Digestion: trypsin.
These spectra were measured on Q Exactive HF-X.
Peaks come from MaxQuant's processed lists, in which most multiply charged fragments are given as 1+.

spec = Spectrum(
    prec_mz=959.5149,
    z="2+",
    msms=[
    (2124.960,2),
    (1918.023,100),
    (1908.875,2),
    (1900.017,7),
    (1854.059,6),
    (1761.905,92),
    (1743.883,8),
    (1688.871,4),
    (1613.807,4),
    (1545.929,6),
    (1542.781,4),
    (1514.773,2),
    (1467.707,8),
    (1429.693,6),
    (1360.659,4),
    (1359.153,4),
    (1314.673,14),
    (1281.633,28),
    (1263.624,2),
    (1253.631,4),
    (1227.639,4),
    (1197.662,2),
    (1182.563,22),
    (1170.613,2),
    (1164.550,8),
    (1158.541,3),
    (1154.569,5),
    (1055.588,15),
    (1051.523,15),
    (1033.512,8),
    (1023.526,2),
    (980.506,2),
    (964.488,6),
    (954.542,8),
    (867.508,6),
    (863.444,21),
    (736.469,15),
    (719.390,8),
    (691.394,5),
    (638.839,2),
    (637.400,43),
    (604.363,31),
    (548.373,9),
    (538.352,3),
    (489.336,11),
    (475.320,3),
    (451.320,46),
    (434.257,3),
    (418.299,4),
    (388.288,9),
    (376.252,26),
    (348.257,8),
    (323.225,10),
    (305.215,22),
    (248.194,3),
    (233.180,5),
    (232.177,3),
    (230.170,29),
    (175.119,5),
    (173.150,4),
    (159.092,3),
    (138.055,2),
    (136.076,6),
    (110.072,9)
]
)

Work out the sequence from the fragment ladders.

From precursor m/z 959.5149 and charge 2+, the neutral mass comes to 1917.015 Da.

y series | from C-terminus | start H2O + H+ (19.018):
y1 451.320: +432.302 = K(+304.21)
y2 637.400: +186.080 = W
y3 736.469: +99.069 = V
y4 867.508: +131.039 = M
y5 954.542: +87.034 = S
y6 1055.588: +101.046 = T
y7 1170.613: +115.025 = D
y8 1227.639: +57.026 = G
y9 1314.673: +87.034 = S
y10 1429.693: +115.020 = D
y11 1542.781: +113.088 = L/I
Taking the last y ion from MH+ leaves 375.24 = A with the terminal +304.21

b-ion ladder, read starting at the N-terminus, from a single proton (1.007):
b1 376.252: +375.245 = A with the terminal +304.21
b2 489.336: +113.084 = L/I
b3 604.363: +115.027 = D
b4 691.394: +87.031 = S
b6 863.444: +172.050 = a gap, perhaps D + G
b7 964.488: +101.044 = T
b8 1051.523: +87.035 = S
b9 1182.563: +131.040 = M
b10 1281.633: +99.070 = V
b11 1467.707: +186.074 = W
Subtract the last b ion from the whole peptide (MH+, less water): 432.30 = K(+304.21)

Matched peptide: (+304.21)-ALDSGDTSMVWK(+304.21). Calculated mass: 1917.016 Da. Telling L from I takes more than these masses.

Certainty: 0.99
Ions assigned:
451.320 → y_1
637.400 → y_2
736.469 → y_3
867.508 → y_4
954.542 → y_5
1055.588 → y_6
1170.613 → y_7
1227.639 → y_8
1314.673 → y_9
1429.693 → y_10
1542.781 → y_11
376.252 → b_1
489.336 → b_2
604.363 → b_3
691.394 → b_4
863.444 → b_6
964.488 → b_7
1051.523 → b_8
1182.563 → b_9
1281.633 → b_10
1467.707 → b_11
1033.512 → b_8-H2O
1164.550 → b_9-H2O
1263.624 → b_10-H2O
348.257 → a_1
1023.526 → a_8
1154.569 → a_9
1253.631 → a_10
1918.023 → precursor
159.092 → W immonium
305.215 → cleaved tag